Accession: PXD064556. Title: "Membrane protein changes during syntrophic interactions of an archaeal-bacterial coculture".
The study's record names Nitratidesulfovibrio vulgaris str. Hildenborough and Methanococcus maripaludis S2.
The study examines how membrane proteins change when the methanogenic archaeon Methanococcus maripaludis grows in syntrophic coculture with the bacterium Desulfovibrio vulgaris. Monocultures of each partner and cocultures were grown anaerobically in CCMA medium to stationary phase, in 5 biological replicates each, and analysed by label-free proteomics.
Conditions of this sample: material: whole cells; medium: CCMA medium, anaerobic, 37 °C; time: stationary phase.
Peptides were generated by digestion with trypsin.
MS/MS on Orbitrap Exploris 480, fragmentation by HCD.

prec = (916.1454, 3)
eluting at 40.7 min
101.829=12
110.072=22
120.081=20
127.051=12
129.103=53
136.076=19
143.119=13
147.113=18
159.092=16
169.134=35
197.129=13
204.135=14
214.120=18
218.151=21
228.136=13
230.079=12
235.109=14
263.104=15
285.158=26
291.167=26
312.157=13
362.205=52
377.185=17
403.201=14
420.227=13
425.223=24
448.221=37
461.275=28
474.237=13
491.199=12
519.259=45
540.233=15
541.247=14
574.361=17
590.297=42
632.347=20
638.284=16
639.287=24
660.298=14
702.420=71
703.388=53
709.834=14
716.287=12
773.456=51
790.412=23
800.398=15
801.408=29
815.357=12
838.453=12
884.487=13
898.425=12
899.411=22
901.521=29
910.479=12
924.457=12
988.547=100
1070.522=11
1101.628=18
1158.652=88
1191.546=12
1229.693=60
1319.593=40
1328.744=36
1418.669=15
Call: AAAAYAALSGDDGGAGVVAGISQAGALVASGK
Reliability: 0.99
Mods: none; Formula: C117H192N34O42; Calculated mass: 2745.3933 Da; Error: +7.7 ppm; Share of listed intensity explained: 66%; Bonds covered: 23 of 31; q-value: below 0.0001; Precursor neutral mass: 2745.414 Da
Labelled peaks: y1-H2O+ at 129.10 | Imm-Y at 136.08 | y1+ at 147.11 | y2+ at 204.14 | b3+ at 214.12 | AGV internal at 228.14 | DGG internal at 230.08 | AY internal at 235.11 | b4+ at 285.16 | y3+ at 291.17 | y4+ at 362.21 | AAAY internal at 377.19 | a5+ at 420.23 | b5+ at 448.22 | y5+ at 461.28 | b6+ at 519.26 | y6+ at 574.36 | b7+ at 590.30 | y8+ at 702.42 | b8+ at 703.39 | y9+ at 773.46 | b9+ at 790.41 | y10-NH3+ at 884.49 | y10+ at 901.52 | precursor-NH3+++ at 910.48 | y11+ at 988.55 | y12+ at 1101.63 | y13+ at 1158.65 | b14+ at 1191.55 | y14+ at 1229.69 | b16+ at 1319.59 | b17+ at 1418.67